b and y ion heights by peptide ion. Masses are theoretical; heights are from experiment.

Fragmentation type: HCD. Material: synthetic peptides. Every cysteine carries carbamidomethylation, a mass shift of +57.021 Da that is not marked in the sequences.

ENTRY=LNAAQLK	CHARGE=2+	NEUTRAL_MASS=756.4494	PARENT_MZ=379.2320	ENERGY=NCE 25
#Ion m/z;RA;assignment
147.113;10.6;y(1)
228.134;46.4;b(2)
230.150;0.3;y(4)(2+)
260.197;19.0;y(2)
265.668;0.9;y(5)(2+)
299.171;6.8;b(3)
322.690;2.2;y(6)(2+)
388.255;15.1;y(3)
459.293;29.7;y(4)
498.267;4.3;b(5)
530.330;100.0;y(5)
644.373;81.0;y(6)

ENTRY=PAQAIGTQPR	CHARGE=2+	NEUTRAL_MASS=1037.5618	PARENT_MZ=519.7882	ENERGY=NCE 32
#Ion m/z;RA;assignment
169.097;30.7;b(2)
175.119;2.2;y(1)
272.172;13.6;y(2)
297.156;52.1;b(3)
336.195;1.7;y(6)(2+)
368.193;46.2;b(4)
400.230;7.3;y(3)
435.743;2.3;y(8)(2+)
471.262;1.6;y(9)(2+)
481.277;6.6;b(5)
501.278;11.2;y(4)
538.298;0.9;b(6)
558.299;100.0;y(5)
671.383;67.4;y(6)
742.421;82.1;y(7)
767.405;1.0;b(8)
870.479;57.8;y(8)
941.516;42.8;y(9)

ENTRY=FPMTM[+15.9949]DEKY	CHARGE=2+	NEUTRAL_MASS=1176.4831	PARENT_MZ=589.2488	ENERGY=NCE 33
#Ion m/z;RA;assignment
182.081;100.0;y(1)
245.128;20.4;b(2)
310.176;21.6;y(2)
376.169;6.3;b(3)
439.219;19.7;y(3)
515.715;93.2;y(8)(2+)
554.246;10.4;y(4)
701.281;8.3;y(5)
739.279;18.0;b(6)
802.329;23.5;y(6)
933.369;38.9;y(7)
1030.422;16.6;y(8)

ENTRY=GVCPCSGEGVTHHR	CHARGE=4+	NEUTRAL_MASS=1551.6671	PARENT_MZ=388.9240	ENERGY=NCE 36
#Ion m/z;RA;assignment
156.593;0.9;y(2)(2+)
157.097;21.7;b(2)
175.119;77.1;y(1)
225.122;27.4;y(3)(2+)
275.646;26.6;y(4)(2+)
312.178;73.7;y(2)
317.128;63.0;b(3)
325.180;4.3;y(5)(2+)
353.691;28.3;y(6)(2+)
418.212;2.2;y(7)(2+)
446.723;10.2;y(8)(2+)
449.237;56.3;y(3)
490.239;9.2;y(9)(2+)
550.284;100.0;y(4)
649.353;11.8;y(5)
706.374;43.1;y(6)
835.417;5.2;y(7)
892.438;6.6;y(8)
979.470;5.4;y(9)